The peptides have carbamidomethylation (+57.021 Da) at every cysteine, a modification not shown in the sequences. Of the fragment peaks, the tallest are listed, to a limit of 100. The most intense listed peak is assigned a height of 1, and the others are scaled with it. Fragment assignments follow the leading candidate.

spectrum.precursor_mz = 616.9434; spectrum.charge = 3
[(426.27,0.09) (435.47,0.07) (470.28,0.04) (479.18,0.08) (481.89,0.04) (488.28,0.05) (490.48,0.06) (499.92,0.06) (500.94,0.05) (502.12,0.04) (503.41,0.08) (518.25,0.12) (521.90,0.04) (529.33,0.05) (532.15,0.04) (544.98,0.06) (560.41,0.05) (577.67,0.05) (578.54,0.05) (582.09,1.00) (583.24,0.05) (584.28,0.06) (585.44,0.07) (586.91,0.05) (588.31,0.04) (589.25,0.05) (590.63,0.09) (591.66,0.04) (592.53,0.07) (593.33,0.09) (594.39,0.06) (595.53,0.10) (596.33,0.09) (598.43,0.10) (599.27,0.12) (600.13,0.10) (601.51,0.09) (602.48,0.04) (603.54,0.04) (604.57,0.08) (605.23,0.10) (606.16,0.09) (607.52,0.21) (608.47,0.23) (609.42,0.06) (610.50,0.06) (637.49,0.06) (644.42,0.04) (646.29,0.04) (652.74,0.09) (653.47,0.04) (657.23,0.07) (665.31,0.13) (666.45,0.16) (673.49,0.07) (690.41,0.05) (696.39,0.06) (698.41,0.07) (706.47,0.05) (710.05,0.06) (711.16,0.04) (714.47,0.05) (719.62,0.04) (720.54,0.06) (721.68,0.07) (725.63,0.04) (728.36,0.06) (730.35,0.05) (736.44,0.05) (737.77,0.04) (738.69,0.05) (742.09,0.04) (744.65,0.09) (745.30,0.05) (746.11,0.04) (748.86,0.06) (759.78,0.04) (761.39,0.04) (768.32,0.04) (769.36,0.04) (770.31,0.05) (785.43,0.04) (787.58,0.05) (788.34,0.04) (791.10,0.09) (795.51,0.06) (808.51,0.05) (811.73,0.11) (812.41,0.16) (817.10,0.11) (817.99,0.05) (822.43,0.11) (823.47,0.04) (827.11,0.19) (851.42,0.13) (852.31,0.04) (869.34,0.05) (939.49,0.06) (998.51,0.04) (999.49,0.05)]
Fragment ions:
b12++	666.45
y5	665.31
y6	851.42
y4	518.25
y14++	817.10
y10++	652.74
y6++ or b9-H2O++	426.27
b9	869.34
b8	770.31
y6 M+1	852.31
b10	998.51
Peptide candidates: {"SEGSPSPQVEWFDNNR": 0.99}
Modified residues: none
Formula: C79H113N23O29
Explained intensity: 13%
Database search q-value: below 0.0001
Precursor neutral mass: 1847.808 Da

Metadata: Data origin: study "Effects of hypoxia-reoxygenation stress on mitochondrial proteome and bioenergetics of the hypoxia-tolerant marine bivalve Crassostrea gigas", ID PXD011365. Species of origin: Magallana gigas. Recorded for this sample: material: gill mitochondria; extract: phosphoprotein-enriched mitochondrial proteins. The proteins were cleaved with trypsin. Low-resolution MS/MS; allow 0.5 m/z on fragment masses.